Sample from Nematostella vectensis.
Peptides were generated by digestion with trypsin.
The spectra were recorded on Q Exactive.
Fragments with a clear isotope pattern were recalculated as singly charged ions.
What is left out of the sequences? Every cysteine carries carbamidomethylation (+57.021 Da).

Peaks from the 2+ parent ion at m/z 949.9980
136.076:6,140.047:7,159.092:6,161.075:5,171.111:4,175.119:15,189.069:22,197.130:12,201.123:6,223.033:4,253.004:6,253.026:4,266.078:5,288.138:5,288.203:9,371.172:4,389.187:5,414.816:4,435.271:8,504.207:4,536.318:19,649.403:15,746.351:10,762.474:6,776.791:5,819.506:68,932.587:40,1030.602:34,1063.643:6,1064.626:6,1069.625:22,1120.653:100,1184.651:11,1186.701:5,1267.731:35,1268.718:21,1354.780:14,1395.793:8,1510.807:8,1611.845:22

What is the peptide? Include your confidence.
GMVTDQFGMIGLLTFIR - confident

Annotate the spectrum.
- 175.119: y_1+
- 288.203: y_2+
- 435.271: y_3+
- 536.318: y_4+
- 649.403: y_5+
- 819.506: y_7+
- 932.587: y_8+
- 1063.643: y_9+
- 1120.653: y_10+
- 1267.731: y_11+
- 1395.793: y_12+
- 1510.807: y_13+
- 1611.845: y_14+
- 189.069: b_2+
- 288.138: b_3+
- 389.187: b_4+
- 504.207: b_5+
- 371.172: b_4-H2O+
- 161.075: a_2+
- 171.111: int IG
- 201.123: int VT

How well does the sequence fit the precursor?
Taking 949.9970 as the calculated m/z, the error equals +1.1 ppm.

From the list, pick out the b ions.
b2, b3, b4 and b5.